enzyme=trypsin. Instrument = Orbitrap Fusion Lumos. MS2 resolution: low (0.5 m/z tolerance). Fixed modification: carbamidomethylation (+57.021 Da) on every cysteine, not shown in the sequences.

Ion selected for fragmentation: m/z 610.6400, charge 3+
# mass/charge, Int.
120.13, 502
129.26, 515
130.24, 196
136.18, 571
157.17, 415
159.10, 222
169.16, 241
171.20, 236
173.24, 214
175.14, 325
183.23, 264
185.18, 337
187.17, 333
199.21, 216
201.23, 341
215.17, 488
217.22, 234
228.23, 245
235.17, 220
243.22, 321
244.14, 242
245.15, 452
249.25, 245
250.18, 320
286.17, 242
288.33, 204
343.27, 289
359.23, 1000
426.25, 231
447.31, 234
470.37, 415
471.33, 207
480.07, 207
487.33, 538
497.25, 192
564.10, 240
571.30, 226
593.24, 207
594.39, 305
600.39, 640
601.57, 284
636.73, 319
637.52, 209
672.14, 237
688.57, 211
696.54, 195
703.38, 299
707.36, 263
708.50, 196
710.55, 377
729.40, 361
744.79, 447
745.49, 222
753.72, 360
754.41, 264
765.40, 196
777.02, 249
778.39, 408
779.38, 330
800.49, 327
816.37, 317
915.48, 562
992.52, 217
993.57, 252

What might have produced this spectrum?
GADLM(+15.99)QALVDAELQPSR
Confidence: near certain, 99%

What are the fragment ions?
{"175.14": "y1+ +R", "359.23": "y3+ +PS", "487.33": "y4+ +Q", "600.39": "y5+ +L", "729.40": "y6+ +E", "800.49": "y7+ +A", "703.38": "b7+", "816.37": "b8+ +L", "157.17": "y1-H2O+", "915.48": "y8+ or b9+", "601.57": "y5+ isotope"}

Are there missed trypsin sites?
There are none.